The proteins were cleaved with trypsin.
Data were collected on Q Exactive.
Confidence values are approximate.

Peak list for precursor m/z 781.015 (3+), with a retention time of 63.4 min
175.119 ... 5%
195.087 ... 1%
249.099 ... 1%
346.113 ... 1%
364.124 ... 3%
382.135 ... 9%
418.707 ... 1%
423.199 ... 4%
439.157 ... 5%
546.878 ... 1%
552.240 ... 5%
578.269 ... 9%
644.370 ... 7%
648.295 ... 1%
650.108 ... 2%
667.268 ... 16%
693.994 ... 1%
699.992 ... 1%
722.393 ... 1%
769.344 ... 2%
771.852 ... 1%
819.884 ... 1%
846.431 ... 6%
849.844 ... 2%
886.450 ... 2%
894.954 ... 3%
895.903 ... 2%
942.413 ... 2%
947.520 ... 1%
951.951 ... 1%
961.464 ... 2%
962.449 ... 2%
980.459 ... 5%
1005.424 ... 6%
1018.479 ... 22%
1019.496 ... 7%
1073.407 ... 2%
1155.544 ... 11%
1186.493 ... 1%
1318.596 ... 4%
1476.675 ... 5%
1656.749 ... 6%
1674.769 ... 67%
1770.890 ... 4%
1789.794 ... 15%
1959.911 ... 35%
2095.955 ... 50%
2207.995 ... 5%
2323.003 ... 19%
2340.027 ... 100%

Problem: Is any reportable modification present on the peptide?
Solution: Modifications to report: none.

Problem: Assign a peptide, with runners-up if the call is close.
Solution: DEHGIDPTGTYHGDSDLQLDR
Estimated probability: 99%

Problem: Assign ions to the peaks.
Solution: 175.119 y1; 195.087 internal HG; 364.124 b3-H2O; 382.135 b3; 423.199 internal HGID; 439.157 b4; 552.240 b5; 578.269 y10++; 644.370 y5; 667.268 b6; 846.431 y7; 951.951 y17++; 961.464 y8; 980.459 y18++; 1005.424 b10-H2O; 1018.479 y9; 1155.544 y10; 1186.493 b11; 1318.596 y11; 1476.675 y13; 1656.749 y15-H2O; 1674.769 y15; 1789.794 y16; 1959.911 y18; 2207.995 y20-H2O

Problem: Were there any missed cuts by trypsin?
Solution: No site was missed.

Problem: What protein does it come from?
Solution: Tubulin beta chain (LOC113070987, A0A6P6MVQ2, Carassius auratus), residues 26 to 46; it is shared, with other genes numbering 4.